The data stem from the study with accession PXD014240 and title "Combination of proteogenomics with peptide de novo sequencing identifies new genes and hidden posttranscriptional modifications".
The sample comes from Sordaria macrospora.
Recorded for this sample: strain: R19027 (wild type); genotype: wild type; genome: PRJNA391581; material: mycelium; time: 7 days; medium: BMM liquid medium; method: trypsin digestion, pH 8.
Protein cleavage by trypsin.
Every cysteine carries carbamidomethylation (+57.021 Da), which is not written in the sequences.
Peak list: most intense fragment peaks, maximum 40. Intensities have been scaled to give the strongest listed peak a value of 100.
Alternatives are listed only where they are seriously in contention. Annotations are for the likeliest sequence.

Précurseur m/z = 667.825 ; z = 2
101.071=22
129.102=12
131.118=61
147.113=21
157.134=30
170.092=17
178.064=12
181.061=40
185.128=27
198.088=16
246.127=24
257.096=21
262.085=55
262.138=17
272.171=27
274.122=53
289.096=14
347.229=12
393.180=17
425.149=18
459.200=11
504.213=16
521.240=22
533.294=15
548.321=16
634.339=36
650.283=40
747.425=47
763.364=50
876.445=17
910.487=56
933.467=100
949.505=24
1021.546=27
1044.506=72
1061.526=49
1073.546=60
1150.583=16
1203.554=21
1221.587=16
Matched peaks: 147.113 (y_1) | 262.138 (y_2) | 393.180 (y_3) | 521.240 (y_4) | 650.283 (y_5) | 763.364 (y_6) | 876.445 (y_7) | 933.467 (y_8) | 1061.526 (y_9) | 274.122 (b_2) | 459.200 (b_4) | 129.102 (y_1-H2O) | 504.213 (y_4-NH3) | 1044.506 (y_9-NH3) | 1203.554 (y_10-H2O) | 246.127 (a_2) | 289.096 (int. CQ) | 101.071 (immonium Q)
Possible identities: {"LCQGLLEQMDK": "99%"}
Modified residues: only the fixed ones | Theoretical neutral mass: 1333.6370 Da | Cleavages seen: 9 of 10 | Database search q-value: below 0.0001 | Neutral mass: 1333.635 Da
Further peaks fit a co-eluting peptide: NM(ox)YYITGESIK, 2+, precursor 667.82. Ions: 262.085 (b_2) | 347.229 (y_3) | 425.149 (b_3) | 533.294 (y_5) | 634.339 (y_6) | 747.425 (y_7) | 910.487 (y_8) | 1073.546 (y_9)